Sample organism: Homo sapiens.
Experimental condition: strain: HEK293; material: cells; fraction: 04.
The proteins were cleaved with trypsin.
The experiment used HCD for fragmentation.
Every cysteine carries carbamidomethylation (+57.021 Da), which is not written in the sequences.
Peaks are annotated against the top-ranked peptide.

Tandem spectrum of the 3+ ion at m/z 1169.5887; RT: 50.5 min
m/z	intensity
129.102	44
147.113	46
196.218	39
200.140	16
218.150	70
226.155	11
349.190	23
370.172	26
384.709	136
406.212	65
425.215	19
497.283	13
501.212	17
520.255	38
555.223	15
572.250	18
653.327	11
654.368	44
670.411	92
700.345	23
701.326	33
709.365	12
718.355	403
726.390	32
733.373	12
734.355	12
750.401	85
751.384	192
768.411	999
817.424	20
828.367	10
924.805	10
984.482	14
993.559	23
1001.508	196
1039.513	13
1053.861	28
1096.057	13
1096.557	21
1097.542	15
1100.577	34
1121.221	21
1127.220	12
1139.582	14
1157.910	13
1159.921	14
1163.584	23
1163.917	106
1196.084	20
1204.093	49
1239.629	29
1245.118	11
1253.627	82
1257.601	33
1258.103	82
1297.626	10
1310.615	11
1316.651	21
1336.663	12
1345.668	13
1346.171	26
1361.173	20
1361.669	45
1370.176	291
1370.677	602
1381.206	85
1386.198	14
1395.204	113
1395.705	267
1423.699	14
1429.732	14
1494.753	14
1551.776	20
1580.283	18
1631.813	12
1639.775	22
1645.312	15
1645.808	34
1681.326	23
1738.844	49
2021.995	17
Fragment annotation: 147.113 [y(1)], 218.150 [y(2)], 349.190 [y(3)], 406.212 [y(4)], 520.255 [y(5)], 718.355 [y(7)], 817.424 [y(8)], 1001.508 [y(10)], 1100.577 [y(11)], 1316.651 [y(13)], 1429.732 [y(14)], 1257.601 [y(25)^2], 1370.176 [y(27)^2], 768.411 [b(7)], 384.709 [b(7)^2], 993.559 [b(9)], 497.283 [b(9)^2], 1039.513 [b(20)^2], 1096.057 [b(21)^2], 1139.582 [b(22)^2], 1204.093 [b(23)^2], 1253.627 [b(24)^2], 1345.668 [b(26)^2], 1395.204 [b(27)^2], 1645.312 [b(32)^2], 129.102 [y(1)-H2O], 200.140 [y(2)-H2O], 700.345 [y(7)-H2O], 701.326 [y(7)-NH3], 984.482 [y(10)-NH3], 1361.173 [y(27)-H2O^2], 1361.669 [y(27)-NH3^2], 750.401 [b(7)-H2O], 751.384 [b(7)-NH3], 1245.118 [b(24)-NH3^2], 1336.663 [b(26)-H2O^2], 1386.198 [b(27)-H2O^2], 1163.584 [precursor-H2O^3], 1163.917 [precursor-NH3^3], 226.155 [int(PK)], 370.172 [int(PTNG)], 501.212 [int(PTNGM)], 572.250 [int(PTNGMA)], 1096.557 [b(21)^2 13C], 1258.103 [y(25)^2 13C], 1346.171 [b(26)^2 13C], 1370.677 [y(27)^2 13C], 1395.705 [b(27)^2 13C], 1645.808 [b(32)^2 13C]
Proposed sequence: RRVSGPDPKPGSNCSPAQSVLSEVPSVPTNGMAK
Confidence in the match: probable
Lower-ranked matches: none found
Calculated mass: 3505.7406 Da; Taxon: Homo sapiens; Residues the ladder does not order: R1-D7, P8-K9, P10-V20, P25-S26, P28-T29